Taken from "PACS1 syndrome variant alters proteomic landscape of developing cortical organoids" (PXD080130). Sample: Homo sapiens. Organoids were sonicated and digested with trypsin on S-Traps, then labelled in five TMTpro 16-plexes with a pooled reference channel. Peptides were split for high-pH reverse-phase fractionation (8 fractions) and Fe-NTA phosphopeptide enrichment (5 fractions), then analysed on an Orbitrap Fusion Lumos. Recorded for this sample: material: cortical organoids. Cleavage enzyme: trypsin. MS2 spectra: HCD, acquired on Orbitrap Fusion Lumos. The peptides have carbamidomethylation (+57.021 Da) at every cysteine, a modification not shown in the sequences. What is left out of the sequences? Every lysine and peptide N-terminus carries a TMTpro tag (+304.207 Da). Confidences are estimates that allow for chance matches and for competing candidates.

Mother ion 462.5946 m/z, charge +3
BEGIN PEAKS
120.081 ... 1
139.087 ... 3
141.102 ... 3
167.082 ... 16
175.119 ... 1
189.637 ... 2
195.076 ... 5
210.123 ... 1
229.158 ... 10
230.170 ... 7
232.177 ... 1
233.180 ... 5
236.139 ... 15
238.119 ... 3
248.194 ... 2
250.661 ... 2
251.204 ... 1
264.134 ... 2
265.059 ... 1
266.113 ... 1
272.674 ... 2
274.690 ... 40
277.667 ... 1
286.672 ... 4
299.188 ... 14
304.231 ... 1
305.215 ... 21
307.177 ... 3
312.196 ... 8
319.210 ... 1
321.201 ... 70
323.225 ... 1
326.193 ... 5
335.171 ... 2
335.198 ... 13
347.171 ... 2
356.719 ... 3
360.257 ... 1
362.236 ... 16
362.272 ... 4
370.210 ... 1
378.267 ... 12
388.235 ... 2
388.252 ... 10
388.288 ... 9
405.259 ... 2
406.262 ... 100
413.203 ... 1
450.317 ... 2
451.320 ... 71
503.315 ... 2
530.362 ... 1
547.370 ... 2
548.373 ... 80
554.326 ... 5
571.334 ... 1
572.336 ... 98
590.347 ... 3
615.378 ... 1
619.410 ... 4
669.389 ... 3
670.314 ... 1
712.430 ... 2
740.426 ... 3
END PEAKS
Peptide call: TPS[Phospho]PAPK
Probability correct: 0.99
Alternative assignments: none found
Modifications: phosphorylation on S3
Precursor error: +0.5 ppm
Share of listed intensity explained: 61%
Bonds covered: 6 of 6
Observed mass: 1384.762 Da
Stretches of unproven order: none
Assigned peaks:
y(1): 451.320
y(2): 548.373
y(2)(2+): 274.690
y(3): 619.410
b(1): 406.262
b(2): 503.315
b(3): 670.314
y(2)-H2O: 530.362
b(3)-H3PO4: 572.336
b(4)-H3PO4: 669.389
b(5)-H3PO4: 740.426
a(1): 378.267
internal PS[Phospho]: 265.059
whole tag: 305.215